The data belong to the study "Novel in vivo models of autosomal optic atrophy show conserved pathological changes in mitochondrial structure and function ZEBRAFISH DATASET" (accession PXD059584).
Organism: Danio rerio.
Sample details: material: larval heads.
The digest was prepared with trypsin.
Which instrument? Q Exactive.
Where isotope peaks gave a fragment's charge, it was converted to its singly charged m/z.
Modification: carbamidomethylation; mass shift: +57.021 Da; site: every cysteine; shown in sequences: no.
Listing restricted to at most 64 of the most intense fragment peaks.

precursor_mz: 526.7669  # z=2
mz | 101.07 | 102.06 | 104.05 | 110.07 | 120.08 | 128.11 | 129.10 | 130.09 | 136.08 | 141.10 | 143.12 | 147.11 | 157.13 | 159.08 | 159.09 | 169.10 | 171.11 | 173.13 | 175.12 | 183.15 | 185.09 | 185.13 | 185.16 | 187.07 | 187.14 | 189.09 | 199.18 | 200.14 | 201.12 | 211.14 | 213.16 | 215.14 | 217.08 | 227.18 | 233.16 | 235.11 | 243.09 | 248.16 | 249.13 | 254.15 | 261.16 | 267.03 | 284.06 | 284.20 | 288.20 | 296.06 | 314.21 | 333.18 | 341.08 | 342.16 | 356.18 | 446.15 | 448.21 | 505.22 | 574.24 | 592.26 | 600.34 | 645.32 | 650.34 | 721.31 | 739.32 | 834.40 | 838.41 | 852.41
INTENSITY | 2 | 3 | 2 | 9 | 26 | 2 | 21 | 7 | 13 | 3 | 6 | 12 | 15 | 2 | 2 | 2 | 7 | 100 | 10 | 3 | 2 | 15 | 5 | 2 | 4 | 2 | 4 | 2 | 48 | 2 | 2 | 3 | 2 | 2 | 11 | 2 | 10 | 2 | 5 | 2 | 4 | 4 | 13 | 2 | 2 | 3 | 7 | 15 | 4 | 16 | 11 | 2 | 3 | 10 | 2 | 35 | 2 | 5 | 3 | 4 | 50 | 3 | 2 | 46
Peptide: SLLFSGDGEK (prob. 0.99)
Modified residues: none; Theoretical neutral mass: 1051.5186 Da; Precursor mass error: +0.6 ppm; Intensity explained: 67%; Protein: Carbonic anhydrase (ca2, A0A8M1PBD2); Observed mass: 1051.519 Da; Stretches of unproven order: S1-L2, G8-E9
Peak identities: 147.11 y1 +K | 333.18 y3 +GE | 448.21 y4 +D | 505.22 y5 +G | 592.26 y6 +S | 739.32 y7 +F | 852.41 y8 +L | 201.12 b2 +SL | 314.21 b3 +L | 129.10 y1-H2O | 130.09 y1-NH3 | 574.24 y6-H2O | 721.31 y7-H2O | 834.40 y8-H2O | 173.13 a2 | 159.08 internal GE-CO | 187.07 internal GE | 199.18 internal LL-CO | 227.18 internal LL | 233.16 internal LF-CO | 235.11 internal FS | 261.16 internal LF | 102.06 immonium E | 120.08 immonium F